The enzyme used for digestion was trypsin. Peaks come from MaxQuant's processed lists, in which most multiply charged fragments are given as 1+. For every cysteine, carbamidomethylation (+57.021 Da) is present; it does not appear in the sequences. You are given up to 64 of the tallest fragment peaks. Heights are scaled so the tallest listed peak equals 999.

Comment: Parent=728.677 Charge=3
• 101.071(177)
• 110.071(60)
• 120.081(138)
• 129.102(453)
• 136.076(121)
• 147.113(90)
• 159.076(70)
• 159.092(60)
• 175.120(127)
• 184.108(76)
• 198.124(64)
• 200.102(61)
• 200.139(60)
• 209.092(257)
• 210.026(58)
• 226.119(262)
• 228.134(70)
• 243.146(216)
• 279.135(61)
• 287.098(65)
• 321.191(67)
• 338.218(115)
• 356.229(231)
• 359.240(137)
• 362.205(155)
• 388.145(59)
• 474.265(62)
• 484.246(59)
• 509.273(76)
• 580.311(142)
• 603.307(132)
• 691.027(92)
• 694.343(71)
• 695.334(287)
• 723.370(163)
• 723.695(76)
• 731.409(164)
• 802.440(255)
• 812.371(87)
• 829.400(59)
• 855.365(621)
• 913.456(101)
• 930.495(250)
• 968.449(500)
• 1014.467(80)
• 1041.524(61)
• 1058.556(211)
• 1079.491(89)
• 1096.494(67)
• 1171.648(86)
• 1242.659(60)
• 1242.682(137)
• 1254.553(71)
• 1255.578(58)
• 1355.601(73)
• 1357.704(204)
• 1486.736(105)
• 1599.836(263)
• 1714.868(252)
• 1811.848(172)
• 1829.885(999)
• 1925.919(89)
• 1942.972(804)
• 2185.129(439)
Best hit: DGNTTLNLTSAQLCDAFSGAK
Probability: 0.99
Close rivals: none
PTMs: only the fixed ones | Formula: C90H146N26O35S | Calculated monoisotopic mass: 2183.0165 Da | Intensity explained: 30% | Bond coverage: 11 of 20 | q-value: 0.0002 | Neutral mass: 2183.009 Da | Residues the ladder does not order: D1-N3, T5-L8, T9-A11, S18-A20
What each peak is:
- immonium Q, 101.071
- immonium F, 120.081
- y1-H2O, 129.102
- y1, 147.113
- y2-H2O, 200.139
- b3, 287.098
- y4, 362.205
- b4, 388.145
- y5, 509.273
- y6, 580.311
- y7, 695.334
- b8-NH3, 812.371
- b8, 829.400
- y8, 855.365
- y9, 968.449
- y10-NH3, 1079.491
- y10, 1096.494
- y13, 1355.601